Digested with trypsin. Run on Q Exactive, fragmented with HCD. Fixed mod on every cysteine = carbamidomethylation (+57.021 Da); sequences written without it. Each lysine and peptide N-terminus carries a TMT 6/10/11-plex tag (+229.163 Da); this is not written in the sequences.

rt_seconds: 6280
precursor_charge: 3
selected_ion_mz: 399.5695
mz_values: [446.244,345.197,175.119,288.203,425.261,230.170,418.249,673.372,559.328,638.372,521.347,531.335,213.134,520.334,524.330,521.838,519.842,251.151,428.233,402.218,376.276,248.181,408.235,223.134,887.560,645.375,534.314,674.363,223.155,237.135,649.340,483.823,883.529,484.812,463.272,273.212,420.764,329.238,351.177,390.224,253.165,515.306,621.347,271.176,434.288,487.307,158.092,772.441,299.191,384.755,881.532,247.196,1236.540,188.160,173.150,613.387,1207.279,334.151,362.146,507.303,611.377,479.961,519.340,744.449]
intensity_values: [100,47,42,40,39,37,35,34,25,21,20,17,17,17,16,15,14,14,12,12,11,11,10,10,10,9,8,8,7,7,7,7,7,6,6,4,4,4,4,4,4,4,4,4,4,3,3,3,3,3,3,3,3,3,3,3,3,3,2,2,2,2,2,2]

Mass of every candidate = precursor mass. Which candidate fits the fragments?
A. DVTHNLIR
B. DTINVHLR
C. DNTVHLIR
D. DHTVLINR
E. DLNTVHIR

Answer: B (DTINVHLR).

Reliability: 0.99
Ions assigned: y1-NH3 158.092 | y1 175.119 | y3++ 213.134 | HL-CO internal 223.155 | intact tag 230.170 | VH internal 237.135 | HL internal 251.151 | y2-NH3 271.176 | y2 288.203 | b1 345.197 | NVH internal 351.177 | y3-NH3 408.235 | a2 418.249 | y3 425.261 | b2-H2O 428.233 | b2 446.244 | y4-NH3 507.303 | y4 524.330 | a3 531.335 | b3 559.328 | y5-NH3 621.347 | y5 638.372 | a4 645.375 | b4 673.372 | a5 744.449 | b5 772.441